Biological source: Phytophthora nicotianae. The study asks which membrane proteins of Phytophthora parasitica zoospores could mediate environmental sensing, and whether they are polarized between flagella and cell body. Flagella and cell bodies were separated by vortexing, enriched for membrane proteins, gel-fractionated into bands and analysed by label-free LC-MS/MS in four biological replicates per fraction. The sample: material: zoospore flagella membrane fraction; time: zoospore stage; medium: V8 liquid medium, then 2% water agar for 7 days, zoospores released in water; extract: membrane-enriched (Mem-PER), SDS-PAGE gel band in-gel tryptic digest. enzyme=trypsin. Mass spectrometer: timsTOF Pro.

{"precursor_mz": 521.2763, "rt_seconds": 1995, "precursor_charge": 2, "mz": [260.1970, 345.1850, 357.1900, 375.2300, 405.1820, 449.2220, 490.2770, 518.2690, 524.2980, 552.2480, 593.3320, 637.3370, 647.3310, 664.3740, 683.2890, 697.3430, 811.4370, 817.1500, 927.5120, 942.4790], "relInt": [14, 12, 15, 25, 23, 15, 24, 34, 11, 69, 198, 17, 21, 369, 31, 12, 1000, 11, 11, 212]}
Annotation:
260.1970: y2 +IK
375.2300: y3 +D
593.3320: y5 +AF
664.3740: y6 +A
811.4370: y7 +F
942.4790: y8 +M
449.2220: b4
647.3310: y6-NH3
Putative peptide: VMFAAFDIK, 99%
Theoretical neutral mass: 1040.5365 Da
Error: +1.5 ppm
Matched intensity: 87%
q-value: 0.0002
Measured neutral mass: 1040.538 Da
Stretches of unproven order: A5-F6, I8-K9